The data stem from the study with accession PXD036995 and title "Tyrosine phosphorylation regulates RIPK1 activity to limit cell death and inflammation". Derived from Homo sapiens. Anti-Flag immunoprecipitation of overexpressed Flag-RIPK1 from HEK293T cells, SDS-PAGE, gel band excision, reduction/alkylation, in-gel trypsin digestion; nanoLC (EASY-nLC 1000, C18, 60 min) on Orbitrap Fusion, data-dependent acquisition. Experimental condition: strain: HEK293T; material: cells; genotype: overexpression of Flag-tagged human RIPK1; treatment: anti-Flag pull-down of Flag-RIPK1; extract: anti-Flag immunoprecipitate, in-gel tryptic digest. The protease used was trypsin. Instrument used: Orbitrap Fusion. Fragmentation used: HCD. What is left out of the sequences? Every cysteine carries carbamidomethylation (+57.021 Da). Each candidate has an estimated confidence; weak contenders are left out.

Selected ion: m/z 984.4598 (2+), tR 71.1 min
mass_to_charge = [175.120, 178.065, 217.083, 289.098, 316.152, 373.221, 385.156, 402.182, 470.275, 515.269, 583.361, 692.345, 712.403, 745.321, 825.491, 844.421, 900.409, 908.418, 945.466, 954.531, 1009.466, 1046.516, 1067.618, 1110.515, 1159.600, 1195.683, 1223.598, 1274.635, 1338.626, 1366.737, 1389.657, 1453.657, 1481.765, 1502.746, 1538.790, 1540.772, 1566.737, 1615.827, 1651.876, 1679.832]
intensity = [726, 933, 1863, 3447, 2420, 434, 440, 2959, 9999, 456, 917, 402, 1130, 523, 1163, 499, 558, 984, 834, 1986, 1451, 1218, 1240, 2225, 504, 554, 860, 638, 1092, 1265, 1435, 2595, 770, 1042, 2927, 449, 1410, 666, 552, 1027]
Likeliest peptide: CQLLDDLTTSEM(ox)EQLR
Match confidence: 99%
Other contenders: none
Chemical formula: C79H134N22O32S2 | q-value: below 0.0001 | Source protein: Ubiquitin carboxyl-terminal hydrolase 24 (USP24, Q9UPU5) | Measured neutral mass: 1966.905 Da | Stretches of unproven order: C1-Q2, S10-E11, M12-L15
Peaks accounted for:
m/z 175.120: y1
m/z 289.098: b2
m/z 385.156: b3-NH3
m/z 402.182: b3
m/z 515.269: b4
m/z 692.345: y5
m/z 745.321: b6
m/z 844.421: y7-CH4SO
m/z 908.418: y7
m/z 945.466: y8-CH4SO
m/z 1009.466: y8
m/z 1046.516: y9-CH4SO
m/z 1110.515: y9
m/z 1159.600: y10-CH4SO
m/z 1223.598: y10
m/z 1274.635: y11-CH4SO
m/z 1338.626: y11
m/z 1389.657: y12-CH4SO
m/z 1453.657: y12
m/z 1502.746: y13-CH4SO
m/z 1566.737: y13
m/z 1615.827: y14-CH4SO
m/z 1679.832: y14
Likely interfering peptide: SEVIGDGNQIEIEIPPTR, charge 2, m/z 984.01; its peaks: b2 217.083, b3 316.152, y3 373.221, y4 470.275, y5 583.361, y6 712.403, y7 825.491, b9 900.409, y8 954.531, y9 1067.618, y12 1366.737, y13 1481.765, y14 1538.790, y15 1651.876